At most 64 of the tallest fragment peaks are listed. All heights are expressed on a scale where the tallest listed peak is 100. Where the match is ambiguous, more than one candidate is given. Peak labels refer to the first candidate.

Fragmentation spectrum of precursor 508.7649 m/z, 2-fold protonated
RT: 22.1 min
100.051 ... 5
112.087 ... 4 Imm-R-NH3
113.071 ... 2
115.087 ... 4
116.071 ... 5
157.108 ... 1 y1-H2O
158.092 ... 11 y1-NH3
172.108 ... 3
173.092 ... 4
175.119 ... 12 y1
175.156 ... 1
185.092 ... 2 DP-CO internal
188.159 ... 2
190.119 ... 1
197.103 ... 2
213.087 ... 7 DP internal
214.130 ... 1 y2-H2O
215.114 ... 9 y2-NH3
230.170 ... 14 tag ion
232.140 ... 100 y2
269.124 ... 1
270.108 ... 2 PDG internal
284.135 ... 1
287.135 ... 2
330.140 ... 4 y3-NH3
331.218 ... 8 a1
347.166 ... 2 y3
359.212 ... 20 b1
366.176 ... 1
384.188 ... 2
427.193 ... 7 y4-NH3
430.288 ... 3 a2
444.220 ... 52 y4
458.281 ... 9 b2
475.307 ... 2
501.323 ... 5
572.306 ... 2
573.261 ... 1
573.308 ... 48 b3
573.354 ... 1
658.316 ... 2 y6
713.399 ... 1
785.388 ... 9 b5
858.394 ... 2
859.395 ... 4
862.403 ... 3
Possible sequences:
  (tmt)-EVDPDGR	confident, 99%
Modified residues: a TMT 6/10/11-plex tag on the N-terminus
Chemical formula: C39[13C]4H70N11[15N]O16
Theoretical neutral mass: 1015.5137 Da
Mass error: +1.5 ppm
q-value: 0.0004
Order not shown by the fragments: none

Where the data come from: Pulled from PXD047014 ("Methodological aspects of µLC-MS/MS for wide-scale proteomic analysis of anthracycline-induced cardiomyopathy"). This one is from Oryctolagus cuniculus. Enzymatic digestion was performed using trypsin. Which instrument and fragmentation? Q Exactive and HCD.